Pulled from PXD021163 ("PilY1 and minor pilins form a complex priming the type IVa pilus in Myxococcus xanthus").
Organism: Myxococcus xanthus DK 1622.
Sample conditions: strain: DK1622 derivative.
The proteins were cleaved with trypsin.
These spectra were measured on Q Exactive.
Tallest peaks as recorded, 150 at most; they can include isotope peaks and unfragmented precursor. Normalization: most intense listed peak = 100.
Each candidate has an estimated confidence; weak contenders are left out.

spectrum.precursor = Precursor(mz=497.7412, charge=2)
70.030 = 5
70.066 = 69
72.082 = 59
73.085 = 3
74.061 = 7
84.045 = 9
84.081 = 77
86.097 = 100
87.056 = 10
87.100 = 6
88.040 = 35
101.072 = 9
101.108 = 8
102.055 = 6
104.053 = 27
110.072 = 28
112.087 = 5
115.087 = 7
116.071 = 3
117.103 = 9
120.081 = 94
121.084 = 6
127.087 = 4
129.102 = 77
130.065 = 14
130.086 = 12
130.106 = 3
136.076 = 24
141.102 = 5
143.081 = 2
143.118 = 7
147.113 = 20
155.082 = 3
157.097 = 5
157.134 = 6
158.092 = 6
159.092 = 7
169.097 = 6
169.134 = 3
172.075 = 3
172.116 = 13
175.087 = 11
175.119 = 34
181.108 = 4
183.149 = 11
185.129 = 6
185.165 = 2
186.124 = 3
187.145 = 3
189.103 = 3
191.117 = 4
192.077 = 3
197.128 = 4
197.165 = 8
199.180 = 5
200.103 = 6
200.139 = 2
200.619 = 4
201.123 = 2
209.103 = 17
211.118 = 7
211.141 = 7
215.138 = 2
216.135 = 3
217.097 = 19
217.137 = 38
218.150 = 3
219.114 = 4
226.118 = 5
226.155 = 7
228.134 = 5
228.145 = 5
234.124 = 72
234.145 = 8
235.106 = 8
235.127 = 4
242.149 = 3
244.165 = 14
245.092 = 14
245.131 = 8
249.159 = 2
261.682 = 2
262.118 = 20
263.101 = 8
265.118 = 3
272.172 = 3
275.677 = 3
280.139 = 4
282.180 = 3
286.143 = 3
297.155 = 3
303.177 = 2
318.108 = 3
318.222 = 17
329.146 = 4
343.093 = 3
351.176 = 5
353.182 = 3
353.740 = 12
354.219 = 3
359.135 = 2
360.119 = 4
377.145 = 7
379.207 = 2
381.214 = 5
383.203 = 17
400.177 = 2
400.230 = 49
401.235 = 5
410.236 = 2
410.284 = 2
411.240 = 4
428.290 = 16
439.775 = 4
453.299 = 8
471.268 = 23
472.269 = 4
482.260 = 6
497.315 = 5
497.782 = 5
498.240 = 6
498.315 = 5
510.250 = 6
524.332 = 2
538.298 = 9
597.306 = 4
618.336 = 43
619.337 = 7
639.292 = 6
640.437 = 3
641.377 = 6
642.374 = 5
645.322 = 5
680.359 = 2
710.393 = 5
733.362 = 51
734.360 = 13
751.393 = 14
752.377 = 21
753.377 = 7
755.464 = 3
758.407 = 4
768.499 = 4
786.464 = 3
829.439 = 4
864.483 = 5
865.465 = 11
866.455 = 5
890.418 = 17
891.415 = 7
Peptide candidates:
1) NFDFAPGAR (99%)
Molecular formula: C45H63N13O13
Calculated monoisotopic mass: 993.4668 Da
Bond coverage: 6 of 8
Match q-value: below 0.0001
Protein match: 5'-nucleotidase SurE (surE, Q1D402)
Order taken from the database: N1-F2, G7-A8
Peak assignments:
- y1, 175.119
- y3, 303.177
- y4, 400.230
- y4²⁺, 200.619
- y5, 471.268
- y6, 618.336
- y7, 733.362
- b2, 262.118
- b3, 377.145
- y1-NH3, 158.092
- y4-NH3, 383.203
- b2-NH3, 245.092
- b3-H2O, 359.135
- b3-NH3, 360.119
- a1, 87.056
- a2, 234.124
- internal-APG, 226.118
- internal-APGA, 297.155
- immonium P, 70.066
- immonium D, 88.040
- immonium R-NH3, 112.087
- immonium F, 120.081
- immonium F iso1, 121.084
- a2 iso1, 235.127
- y4 iso1, 401.235
- y5 iso1, 472.269
- y6 iso1, 619.337
- y7 iso1, 734.360
Probable second peptide in the scan: ARPKPLALYTFSK/3 at m/z 497.96, with y1 147.113, b2 228.145, y2 234.145, y3 381.214, y4 482.260, y5 645.322, y6 758.407, y7 829.439